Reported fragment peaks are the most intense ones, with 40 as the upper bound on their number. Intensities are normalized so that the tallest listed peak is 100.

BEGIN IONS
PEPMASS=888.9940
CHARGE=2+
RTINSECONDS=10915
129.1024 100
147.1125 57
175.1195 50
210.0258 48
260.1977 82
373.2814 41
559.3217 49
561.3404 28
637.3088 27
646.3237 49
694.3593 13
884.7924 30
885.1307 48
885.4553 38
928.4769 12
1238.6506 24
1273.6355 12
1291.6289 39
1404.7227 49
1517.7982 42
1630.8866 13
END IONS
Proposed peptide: TRLQTAEQFESILLK - 90%
Modifications: none
Calculated monoisotopic mass: 1775.9781 Da
Bonds covered: 5 of 14
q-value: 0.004
Order taken from the database: T1-Q8, F9-S11
Fragment ions: 129.10 [y1-H2O]; 260.20 [y2]; 147.11 [y1]; 646.32 [b11²⁺]; 1404.72 [b12]; 1517.80 [b13]; 373.28 [y3]; 1291.63 [b11]; 637.31 [b11-H2O²⁺]; 1630.89 [b14]; 694.36 [b12-NH3²⁺]; 1273.64 [b11-H2O]; 928.48 [b8]

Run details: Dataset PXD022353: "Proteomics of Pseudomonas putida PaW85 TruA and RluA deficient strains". The sample derives from Pseudomonas putida KT2440. Proteolytic enzyme: trypsin. Tandem mass spectra were obtained on LTQ Orbitrap XL.